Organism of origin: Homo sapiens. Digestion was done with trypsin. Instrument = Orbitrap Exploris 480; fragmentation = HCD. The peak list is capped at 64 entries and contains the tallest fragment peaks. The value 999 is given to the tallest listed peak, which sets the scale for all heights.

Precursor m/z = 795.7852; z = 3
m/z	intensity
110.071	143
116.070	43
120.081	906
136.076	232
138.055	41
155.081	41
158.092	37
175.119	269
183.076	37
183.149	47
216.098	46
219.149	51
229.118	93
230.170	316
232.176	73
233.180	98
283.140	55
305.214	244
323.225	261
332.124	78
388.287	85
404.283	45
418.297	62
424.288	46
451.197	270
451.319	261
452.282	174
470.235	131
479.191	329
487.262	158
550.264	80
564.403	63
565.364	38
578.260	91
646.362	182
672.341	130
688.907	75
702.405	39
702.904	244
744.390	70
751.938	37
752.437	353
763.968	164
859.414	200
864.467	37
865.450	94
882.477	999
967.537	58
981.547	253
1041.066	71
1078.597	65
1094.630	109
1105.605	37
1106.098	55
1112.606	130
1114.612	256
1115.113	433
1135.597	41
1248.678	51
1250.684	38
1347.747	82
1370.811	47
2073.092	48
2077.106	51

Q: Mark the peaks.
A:
175.119 y1
487.262 y4
672.341 y6
882.477 y8
981.547 y9
1094.630 y10
763.968 y11 2+
967.537 y14 2+
452.282 b1
744.390 b3
859.414 b4
646.362 b5 2+
702.904 b6 2+
752.437 b7 2+
158.092 y1-NH3
470.235 y4-NH3
864.467 y8-H2O
865.450 y8-NH3
424.288 a1
216.098 int(SQ)
283.140 int(GQP)
120.081 Imm-F
136.076 Imm-Y
305.214 tag ion

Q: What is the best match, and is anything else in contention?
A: (tmtpro)-FYEDK(tmtpro)IVPIGQPSQR, 0.99

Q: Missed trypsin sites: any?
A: Yes; the enzyme missed 1, after K5.